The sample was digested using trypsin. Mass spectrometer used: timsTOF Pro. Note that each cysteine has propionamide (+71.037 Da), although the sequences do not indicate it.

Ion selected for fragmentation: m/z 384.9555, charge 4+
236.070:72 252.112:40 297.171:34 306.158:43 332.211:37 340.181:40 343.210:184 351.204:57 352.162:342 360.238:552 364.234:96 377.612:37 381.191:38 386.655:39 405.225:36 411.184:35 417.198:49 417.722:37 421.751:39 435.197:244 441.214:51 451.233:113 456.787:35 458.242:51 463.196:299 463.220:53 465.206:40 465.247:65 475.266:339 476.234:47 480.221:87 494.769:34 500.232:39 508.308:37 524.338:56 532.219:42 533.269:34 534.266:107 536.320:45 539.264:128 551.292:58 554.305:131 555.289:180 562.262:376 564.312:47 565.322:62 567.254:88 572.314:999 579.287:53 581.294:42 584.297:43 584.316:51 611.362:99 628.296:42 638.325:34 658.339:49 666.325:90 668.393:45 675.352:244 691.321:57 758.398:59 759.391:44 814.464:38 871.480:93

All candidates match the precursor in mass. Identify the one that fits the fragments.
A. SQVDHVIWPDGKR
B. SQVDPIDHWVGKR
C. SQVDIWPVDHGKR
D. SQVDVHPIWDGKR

Answer: A, SQVDHVIWPDGKR. Matching the b and y ions to the spectrum gives 8 for A, 2 for B, 2 for C and 5 for D.

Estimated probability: 0.99
Fragment assignments: 572.314 (y5+), 360.238 (y3+), 352.162 (VDH internal), 475.266 (y4+), 343.210 (y3-NH3+), 555.289 (y5-NH3+), 554.305 (y9++), 451.233 (VDHV internal), 871.480 (y7+), 666.325 (b6+), 567.254 (b5+), 480.221 (QVDH internal), 465.247 (DHVI internal), 758.398 (y6+), 458.242 (y4-NH3+), 638.325 (a6+)